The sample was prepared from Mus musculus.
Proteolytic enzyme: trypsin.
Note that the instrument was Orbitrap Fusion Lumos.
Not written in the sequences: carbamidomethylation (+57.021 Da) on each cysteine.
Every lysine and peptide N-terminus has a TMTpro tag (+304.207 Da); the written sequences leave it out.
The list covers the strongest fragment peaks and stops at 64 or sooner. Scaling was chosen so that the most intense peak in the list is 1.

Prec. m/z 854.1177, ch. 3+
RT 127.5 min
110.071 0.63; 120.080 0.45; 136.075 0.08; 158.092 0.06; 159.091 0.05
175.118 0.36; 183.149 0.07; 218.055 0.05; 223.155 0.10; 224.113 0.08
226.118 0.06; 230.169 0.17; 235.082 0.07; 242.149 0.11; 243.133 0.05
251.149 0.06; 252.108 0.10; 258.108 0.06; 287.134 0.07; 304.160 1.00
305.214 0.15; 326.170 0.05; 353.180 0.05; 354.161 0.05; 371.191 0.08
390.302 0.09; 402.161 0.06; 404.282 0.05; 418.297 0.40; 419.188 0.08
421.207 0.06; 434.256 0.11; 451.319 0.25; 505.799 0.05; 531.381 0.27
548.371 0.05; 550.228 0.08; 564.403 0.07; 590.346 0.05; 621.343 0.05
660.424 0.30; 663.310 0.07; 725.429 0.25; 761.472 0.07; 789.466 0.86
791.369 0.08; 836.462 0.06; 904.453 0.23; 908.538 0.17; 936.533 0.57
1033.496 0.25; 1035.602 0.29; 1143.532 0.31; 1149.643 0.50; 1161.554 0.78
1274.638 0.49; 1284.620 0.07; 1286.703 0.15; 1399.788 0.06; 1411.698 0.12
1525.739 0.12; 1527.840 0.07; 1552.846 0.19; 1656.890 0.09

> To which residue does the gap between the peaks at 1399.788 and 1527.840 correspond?
The observed gap, 128.052, agrees with the residue mass of glutamine (Q), 128.059.

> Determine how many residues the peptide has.
Residues: 18.

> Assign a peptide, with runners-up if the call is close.
1) LLEEFVNHIQELQIMDER (confident, 99%)

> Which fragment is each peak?
110.071 immonium H | 120.080 immonium F | 158.092 y1-NH3 | 175.118 y1 | 223.155 int(HI-CO) | 224.113 int(NH-CO) | 242.149 int(IQ) | 243.133 int(LE) | 251.149 int(HI) | 252.108 int(NH) | 258.108 int(QE) | 287.134 y2-NH3 | 304.160 y2 | 305.214 tag ion | 353.180 int(IQE-H2O) | 371.191 int(IQE) | 390.302 a1 | 402.161 y3-NH3 | 418.297 b1 | 419.188 y3 | 531.381 b2 | 550.228 y4 | 660.424 b3 | 663.310 y5 | 761.472 a4 | 789.466 b4 | 791.369 y6 | 904.453 y7 | 908.538 a5 | 936.533 b5 | 1033.496 y8 | 1035.602 b6 | 1149.643 b7 | 1161.554 y9 | 1274.638 y10 | 1286.703 b8 | 1399.788 b9 | 1411.698 y11 | 1525.739 y12 | 1527.840 b10 | 1656.890 b11

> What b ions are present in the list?
b1, b2, b3, b4, b5, b6, b7, b8, b9, b10 and b11.

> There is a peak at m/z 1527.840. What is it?
The ion b10 accounts for m/z 1527.840: the first 10 residues (LLEEFVNHIQ), charge 1+.

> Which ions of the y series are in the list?
y1, y2, y3, y4, y5, y6, y7, y8, y9, y10, y11 and y12.